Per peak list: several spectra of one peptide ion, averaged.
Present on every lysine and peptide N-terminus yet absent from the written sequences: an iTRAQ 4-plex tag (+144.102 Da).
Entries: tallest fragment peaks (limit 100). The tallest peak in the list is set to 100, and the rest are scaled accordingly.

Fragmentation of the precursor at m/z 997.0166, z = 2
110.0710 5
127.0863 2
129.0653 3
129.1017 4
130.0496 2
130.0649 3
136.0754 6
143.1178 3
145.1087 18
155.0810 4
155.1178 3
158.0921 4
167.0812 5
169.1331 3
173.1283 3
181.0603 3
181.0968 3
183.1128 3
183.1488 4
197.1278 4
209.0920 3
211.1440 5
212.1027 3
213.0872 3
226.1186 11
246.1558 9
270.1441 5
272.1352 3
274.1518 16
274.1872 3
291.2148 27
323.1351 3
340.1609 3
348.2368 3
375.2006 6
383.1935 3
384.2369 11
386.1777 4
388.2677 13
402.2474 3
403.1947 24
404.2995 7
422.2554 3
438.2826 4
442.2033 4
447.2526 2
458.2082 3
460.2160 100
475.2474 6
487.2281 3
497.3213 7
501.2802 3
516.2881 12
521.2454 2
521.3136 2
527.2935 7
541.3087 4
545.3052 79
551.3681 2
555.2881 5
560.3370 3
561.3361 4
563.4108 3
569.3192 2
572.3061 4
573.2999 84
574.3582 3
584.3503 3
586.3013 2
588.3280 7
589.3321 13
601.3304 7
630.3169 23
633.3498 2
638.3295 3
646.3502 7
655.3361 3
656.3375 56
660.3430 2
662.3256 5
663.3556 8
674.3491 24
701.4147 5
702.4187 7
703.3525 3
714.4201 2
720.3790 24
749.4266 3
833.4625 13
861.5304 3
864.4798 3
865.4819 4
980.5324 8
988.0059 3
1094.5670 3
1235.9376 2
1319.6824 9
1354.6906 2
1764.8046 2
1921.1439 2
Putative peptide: EEGITPQNFLGFLNNR
Probability correct: 0.99
Lower-ranked matches: none in contention
Molecular formula: C86[13C]3H137N24[15N]O27 | Matched intensity: 62% | Backbone bonds with an ion: 11 of 15 | Residues the ladder does not order: P6-Q7, L13-R16
Annotation:
* 516.2881 = y4
* 663.3556 = y5
* 720.3790 = y6
* 833.4625 = y7
* 980.5324 = y8
* 1094.5670 = y9
* 1319.6824 = y11
* 660.3430 = y11 2+
* 274.1518 = b1
* 403.1947 = b2
* 460.2160 = b3
* 573.2999 = b4
* 674.3491 = b5
* 158.0921 = y1-NH3
* 272.1352 = y2-NH3
* 386.1777 = y3-NH3
* 703.3525 = y6-NH3
* 442.2033 = b3-H2O
* 555.2881 = b4-H2O
* 656.3375 = b5-H2O
* 246.1558 = a1
* 375.2006 = a2
* 545.3052 = a4
* 646.3502 = a5
* 988.0059 = p-H2O 2+
* 226.1186 = internal-PQ
* 340.1609 = internal-PQN
* 487.2281 = internal-PQNF
* 145.1087 = tag ion

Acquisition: The sample material stems from Plasmodium falciparum. Fragment ions were generated by HCD.